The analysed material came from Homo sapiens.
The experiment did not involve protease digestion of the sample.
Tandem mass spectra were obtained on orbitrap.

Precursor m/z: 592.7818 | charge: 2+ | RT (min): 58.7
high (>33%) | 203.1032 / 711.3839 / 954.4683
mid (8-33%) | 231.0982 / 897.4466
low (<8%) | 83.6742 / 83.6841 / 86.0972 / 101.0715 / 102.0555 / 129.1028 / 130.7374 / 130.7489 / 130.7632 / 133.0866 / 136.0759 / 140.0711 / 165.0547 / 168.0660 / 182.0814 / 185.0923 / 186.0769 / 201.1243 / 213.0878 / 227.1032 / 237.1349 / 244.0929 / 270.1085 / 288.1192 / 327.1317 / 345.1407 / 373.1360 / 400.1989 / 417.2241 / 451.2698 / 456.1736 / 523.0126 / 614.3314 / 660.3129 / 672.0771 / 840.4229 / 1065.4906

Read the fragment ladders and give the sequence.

The precursor sits at m/z 592.7818 with charge 2+, so the neutral mass is 1183.549 Da.

y series from the C-terminal end, starting value H2O + H+ (19.018):
y1 182.0814: +163.0636 = Y
y3 451.2698: +269.1884 = a gap (could be L/I + R, in either order)
y4 614.3314: +163.0616 = Y
y5 711.3839: +97.0525 = P
y6 840.4229: +129.0390 = E
y7 897.4466: +57.0237 = G
y8 954.4683: +57.0217 = G
Going from the last y ion to the whole peptide (MH+): 230.09 = a gap (could be E + T, in either order)

The b ladder begins at 1.007 (a proton) and is read from the N-terminus:
b2 231.0982: +230.0909 = a gap (could be E + T, or M + V, in either order)
b3 288.1192: +57.0210 = G
b4 345.1407: +57.0215 = G

From these steps alone: <230.0909>GGEPY<269.1884>Y.

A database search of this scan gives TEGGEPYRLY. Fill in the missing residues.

Gap 230.0909 -> TE (230.090)
Gap 269.1884 -> RL (269.185)
Whole peptide: calculated 1183.551 Da, measured 1183.549.

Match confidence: very high
Fragment annotation: 954.4683: y8, 711.3839: y5, 203.1032: a2, 231.0982: b2, 897.4466: y7, 136.0759: immonium Y, 373.1360: int EGGE, 840.4229: y6, 288.1192: b3, 102.0555: immonium E, 86.0972: immonium L/I, 345.1407: b4, 213.0878: b2-H2O, 614.3314: y4, 244.0929: int EGG, 227.1032: int EP, 417.2241: int PYR, 182.0814: y1, 270.1085: b3-H2O, 456.1736: b5-H2O, 327.1317: b4-H2O, 451.2698: y3